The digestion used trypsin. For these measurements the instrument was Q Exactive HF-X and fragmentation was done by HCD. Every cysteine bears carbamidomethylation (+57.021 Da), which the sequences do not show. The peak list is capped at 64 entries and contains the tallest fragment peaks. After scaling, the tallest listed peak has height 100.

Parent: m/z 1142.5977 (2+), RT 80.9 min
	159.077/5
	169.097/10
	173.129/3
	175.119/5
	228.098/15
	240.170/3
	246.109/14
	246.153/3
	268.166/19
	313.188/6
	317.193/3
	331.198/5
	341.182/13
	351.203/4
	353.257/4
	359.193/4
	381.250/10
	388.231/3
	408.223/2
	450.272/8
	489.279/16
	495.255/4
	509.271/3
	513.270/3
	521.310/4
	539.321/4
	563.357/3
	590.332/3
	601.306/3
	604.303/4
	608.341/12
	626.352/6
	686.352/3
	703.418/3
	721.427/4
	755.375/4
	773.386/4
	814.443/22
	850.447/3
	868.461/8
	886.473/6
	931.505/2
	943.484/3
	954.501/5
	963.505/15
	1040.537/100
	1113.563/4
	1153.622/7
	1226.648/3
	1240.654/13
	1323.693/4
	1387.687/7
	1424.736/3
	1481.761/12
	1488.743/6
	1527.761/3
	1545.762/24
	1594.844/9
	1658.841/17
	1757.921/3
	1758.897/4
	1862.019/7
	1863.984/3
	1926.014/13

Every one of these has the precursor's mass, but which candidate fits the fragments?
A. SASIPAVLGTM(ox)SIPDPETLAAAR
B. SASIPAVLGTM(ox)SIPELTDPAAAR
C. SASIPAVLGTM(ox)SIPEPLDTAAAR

C - SASIPAVLGTM(ox)SIPEPLDTAAAR. How many b and y ions does each candidate match? 20 for A, 21 for B and 23 for C.

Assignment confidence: 99%
Peak identities:
1040.537	y10
1545.762	y15
814.443	y8
268.166	internal-PAV
1658.841	y16
489.279	y5
963.505	y19(2+)
228.098	b3-H2O
246.109	b3
1926.014	y19
341.182	b4-H2O
1240.654	y12
1481.761	y15-CH4SO
608.341	b7-H2O
381.250	internal-IPAV
169.097	internal-PA
1594.844	y16-CH4SO
1153.622	y11
1387.687	y13
1488.743	y14
626.352	b7
954.501	y19-H2O(2+)
331.198	a4
175.119	y1
159.077	b2
604.303	y6
721.427	b8-H2O
773.386	y15(2+)
359.193	b4
1323.693	b14-H2O
539.321	internal-PAVLGT
1113.563	b12-H2O
1424.736	y14-CH4SO
1226.648	b13-H2O
1527.761	y15-H2O
1757.921	y17
317.193	y3
943.484	y9
509.271	b6-H2O
246.153	y2
388.231	y4
931.505	y19-CH4SO(2+)